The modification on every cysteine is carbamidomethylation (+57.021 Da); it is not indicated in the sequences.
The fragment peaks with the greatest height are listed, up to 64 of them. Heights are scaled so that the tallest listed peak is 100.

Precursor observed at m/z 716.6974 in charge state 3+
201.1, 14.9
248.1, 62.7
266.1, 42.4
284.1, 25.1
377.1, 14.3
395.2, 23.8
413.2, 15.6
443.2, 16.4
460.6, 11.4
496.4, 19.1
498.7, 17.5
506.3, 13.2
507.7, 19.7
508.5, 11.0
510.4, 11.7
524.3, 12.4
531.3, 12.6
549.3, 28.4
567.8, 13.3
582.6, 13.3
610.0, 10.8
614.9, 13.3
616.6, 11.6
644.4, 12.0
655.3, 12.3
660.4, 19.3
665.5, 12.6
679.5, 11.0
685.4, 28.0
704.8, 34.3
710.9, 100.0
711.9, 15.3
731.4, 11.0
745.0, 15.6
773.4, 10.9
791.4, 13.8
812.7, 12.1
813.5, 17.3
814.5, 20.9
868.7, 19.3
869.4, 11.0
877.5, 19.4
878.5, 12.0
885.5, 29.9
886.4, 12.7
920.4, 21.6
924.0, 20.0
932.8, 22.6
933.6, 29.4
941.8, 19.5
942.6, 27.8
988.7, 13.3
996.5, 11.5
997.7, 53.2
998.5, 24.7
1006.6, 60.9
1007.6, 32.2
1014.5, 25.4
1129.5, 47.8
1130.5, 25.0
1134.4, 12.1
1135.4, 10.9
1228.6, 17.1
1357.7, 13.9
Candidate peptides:
- K(+8)EEEK(+8)MEVDEAEK(+8)K(+8)EEK(+8) [0.99]
Modified residues: a heavy SILAC label on K1, a heavy SILAC label on K5, a heavy SILAC label on K13, a heavy SILAC label on K14 and a heavy SILAC label on K17; Elemental formula: C57[13C]30H146N12[15N]10O36S; Calculated monoisotopic mass: 2147.0701 Da; Precursor mass error: +0.1 ppm; Cleavages seen: 16 of 16; Measured neutral mass: 2147.070 Da; Order taken from the database: none
Marked peaks: 248.1 (b2-H2O), 266.1 (b2), 284.1 (y2), 377.1 (b3-H2O or y9³⁺), 395.2 (b3), 413.2 (y3), 443.2 (y7²⁺), 460.6 (b7²⁺), 506.3 (b4-H2O), 507.7 (y8²⁺), 510.4 (b8²⁺), 524.3 (b4), 531.3 (y4-H2O), 549.3 (y4), 567.8 (b9²⁺), 614.9 (y10²⁺), 660.4 (b5), 679.5 (y11²⁺), 685.4 (y5), 710.9 (prec-H2O³⁺), 745.0 (y12²⁺), 773.4 (b6-H2O), 791.4 (b6), 814.5 (y6), 868.7 (b14²⁺ or y14-H2O²⁺), 877.5 (y14²⁺), 885.5 (y7), 886.4 (y7+i), 920.4 (b7), 924.0 (b15-H2O²⁺), 996.5 (y8-H2O), 997.7 (b16²⁺), 1006.6 (y16²⁺), 1014.5 (y8), 1129.5 (y9), 1130.5 (y9+i), 1134.4 (b9), 1135.4 (b9+i), 1228.6 (y10), 1357.7 (y11)

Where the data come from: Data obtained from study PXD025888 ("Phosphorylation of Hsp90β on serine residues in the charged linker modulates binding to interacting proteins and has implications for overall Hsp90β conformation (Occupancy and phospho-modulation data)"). Source organism: Homo sapiens. MS used: Orbitrap Fusion. Fragment masses are of low resolution, good to about 0.5 m/z.